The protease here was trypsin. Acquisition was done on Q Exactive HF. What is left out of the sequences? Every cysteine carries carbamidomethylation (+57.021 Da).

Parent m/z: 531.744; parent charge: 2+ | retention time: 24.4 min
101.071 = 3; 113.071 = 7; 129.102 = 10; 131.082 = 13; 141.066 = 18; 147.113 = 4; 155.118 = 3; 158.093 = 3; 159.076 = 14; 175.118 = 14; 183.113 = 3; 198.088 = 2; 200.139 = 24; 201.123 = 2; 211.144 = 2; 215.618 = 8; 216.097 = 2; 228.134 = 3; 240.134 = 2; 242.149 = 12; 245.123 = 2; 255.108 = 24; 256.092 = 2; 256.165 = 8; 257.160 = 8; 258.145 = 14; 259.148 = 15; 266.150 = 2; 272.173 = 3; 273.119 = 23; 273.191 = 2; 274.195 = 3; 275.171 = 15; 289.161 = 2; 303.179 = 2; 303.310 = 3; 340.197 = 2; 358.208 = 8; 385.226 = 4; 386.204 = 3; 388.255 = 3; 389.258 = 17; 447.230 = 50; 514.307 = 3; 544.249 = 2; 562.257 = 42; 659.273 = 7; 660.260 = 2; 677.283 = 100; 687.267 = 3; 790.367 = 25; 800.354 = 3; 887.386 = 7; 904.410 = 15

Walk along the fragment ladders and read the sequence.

Charge 2+ and m/z 531.744 put the neutral mass of the precursor at 1061.473 Da.

y series, read from the C-terminus, beginning at water plus a proton (19.018):
y1 175.118: +156.100 = R
y2 289.161: +114.043 = N
y4 447.230: +158.069 = tentatively A + S, or G + T, order unknown
y5 562.257: +115.027 = D
y6 677.283: +115.026 = D
y7 790.367: +113.084 = L/I
y8 904.410: +114.043 = N
From the last y ion to the whole peptide (MH+): 158.07 = tentatively A + S, or G + T, order unknown

From the N-terminus, the b series, with one proton (1.007) as its origin:
b2 159.076: +158.069 = tentatively A + S, or G + T, order unknown
b3 273.119: +114.043 = N
b4 386.204: +113.085 = L/I

Result: [gap 158.069]NLDD[gap 158.069]NR, incomplete where a mass is shown. Any L could be I.

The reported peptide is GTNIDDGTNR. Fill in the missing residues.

158.069 Da is GT, whose residues add up to 158.069.
158.069 Da is GT, whose residues add up to 158.069.
Calculated mass 1061.474 Da; observed 1061.473 Da.

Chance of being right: 99%
Ions assigned: {"677.283": "y6+", "447.230": "y4+", "562.257": "y5+", "790.367": "y7+", "200.139": "int(NI-CO)", "255.108": "b3-H2O+", "273.119": "b3+", "141.066": "b2-H2O+", "904.410": "y8+", "159.076": "b2+", "175.118": "y1+", "131.082": "a2+", "358.208": "a4+", "887.386": "y8-NH3+", "659.273": "y6-H2O+", "228.134": "int(NI)", "386.204": "b4+", "158.093": "y1-NH3+", "660.260": "y6-NH3+", "256.092": "b3-NH3+", "216.097": "int(TN)", "245.123": "a3+", "544.249": "y5-H2O+", "198.088": "int(TN-H2O)", "289.161": "y2+"}